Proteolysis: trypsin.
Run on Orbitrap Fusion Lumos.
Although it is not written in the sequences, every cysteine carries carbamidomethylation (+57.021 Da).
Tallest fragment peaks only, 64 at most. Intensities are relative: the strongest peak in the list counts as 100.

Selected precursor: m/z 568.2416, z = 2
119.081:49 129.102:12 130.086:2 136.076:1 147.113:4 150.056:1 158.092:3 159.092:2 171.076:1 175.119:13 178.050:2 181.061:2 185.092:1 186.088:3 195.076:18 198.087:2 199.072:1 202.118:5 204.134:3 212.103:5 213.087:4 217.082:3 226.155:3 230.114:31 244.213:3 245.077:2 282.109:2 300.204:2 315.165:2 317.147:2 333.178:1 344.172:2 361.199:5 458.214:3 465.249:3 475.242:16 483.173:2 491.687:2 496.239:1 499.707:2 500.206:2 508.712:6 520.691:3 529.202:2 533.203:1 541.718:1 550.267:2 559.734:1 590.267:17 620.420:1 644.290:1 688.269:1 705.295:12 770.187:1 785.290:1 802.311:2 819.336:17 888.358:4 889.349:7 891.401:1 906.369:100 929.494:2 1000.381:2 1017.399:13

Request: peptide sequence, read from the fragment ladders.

The precursor sits at m/z 568.2416 with charge 2+, so the neutral mass is 1134.469 Da.

y ions, from the C-terminus, starting at water plus a proton (19.018):
y1 175.119: +156.101 = R
y2 361.199: +186.080 = W
y3 475.242: +114.043 = N
y4 590.267: +115.025 = D
y5 705.295: +115.028 = D
y6 819.336: +114.041 = N
y7 906.369: +87.033 = S
Whole peptide (MH+) minus the last y ion: 229.11 = possibly Q + T

b series (read from the N-terminus; start 1.007, a proton):
b2 230.114: +229.107 = possibly Q + T
b3 317.147: +87.033 = S

These singly charged ions give only part of the sequence: <gap 229.107>SNDDNWR.

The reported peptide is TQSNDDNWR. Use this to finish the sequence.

- TQ: calculated 229.106, observed 229.107
The peptide's calculated mass is 1134.469 Da.

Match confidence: very strong
Fragment assignments: 175.12 y1, 361.20 y2, 475.24 y3, 590.27 y4, 705.30 y5, 819.34 y6, 906.37 y7, 230.11 b2, 317.15 b3, 158.09 y1-NH3, 344.17 y2-NH3, 458.21 y3-NH3, 688.27 y5-NH3, 802.31 y6-NH3, 888.36 y7-H2O, 889.35 y7-NH3, 1017.40 y8-NH3, 508.71 y8-H2O^2, 212.10 b2-H2O, 213.09 b2-NH3, 202.12 a2, 159.09 immonium W